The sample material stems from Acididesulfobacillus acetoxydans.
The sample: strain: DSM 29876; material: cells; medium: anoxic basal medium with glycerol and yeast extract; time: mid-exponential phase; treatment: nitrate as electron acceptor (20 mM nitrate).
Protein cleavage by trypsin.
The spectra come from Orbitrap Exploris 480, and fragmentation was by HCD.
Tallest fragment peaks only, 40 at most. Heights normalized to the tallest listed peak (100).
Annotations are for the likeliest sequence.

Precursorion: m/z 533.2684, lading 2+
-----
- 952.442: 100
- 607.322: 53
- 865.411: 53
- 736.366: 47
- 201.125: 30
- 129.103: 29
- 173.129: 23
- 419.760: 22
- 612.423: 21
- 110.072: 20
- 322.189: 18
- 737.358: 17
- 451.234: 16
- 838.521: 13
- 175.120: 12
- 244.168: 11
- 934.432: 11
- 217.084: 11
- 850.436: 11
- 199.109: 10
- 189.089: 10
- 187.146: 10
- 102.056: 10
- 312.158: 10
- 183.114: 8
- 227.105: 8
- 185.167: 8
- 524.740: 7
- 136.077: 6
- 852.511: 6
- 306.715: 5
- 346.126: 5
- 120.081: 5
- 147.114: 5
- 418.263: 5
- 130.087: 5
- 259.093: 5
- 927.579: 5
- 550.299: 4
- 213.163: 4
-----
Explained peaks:
175.120	y1+ +R
322.189	y2+ +F
451.234	y3+ +E
550.299	y4+ +V
607.322	y5+ +G
736.366	y6+ +E
865.411	y7+ +E
952.442	y8+ +S
201.125	b2+ +IS
934.432	y8-H2O+
183.114	b2-H2O+
312.158	b3-H2O+
173.129	a2+
189.089	int SE-CO
217.084	int SE
259.093	int EE
346.126	int SEE
102.056	imm(E)
120.081	imm(F)
Best match: ISEEGVEFR 99%
Mods: none
Error: +7.9 ppm
Intensity explained: 65%
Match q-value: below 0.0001
Protein: Queuine tRNA-ribosyltransferase (tgt, A0A8S0VX79)
Protein positions: 131-139
Observed mass: 1064.522 Da
Order taken from the database: none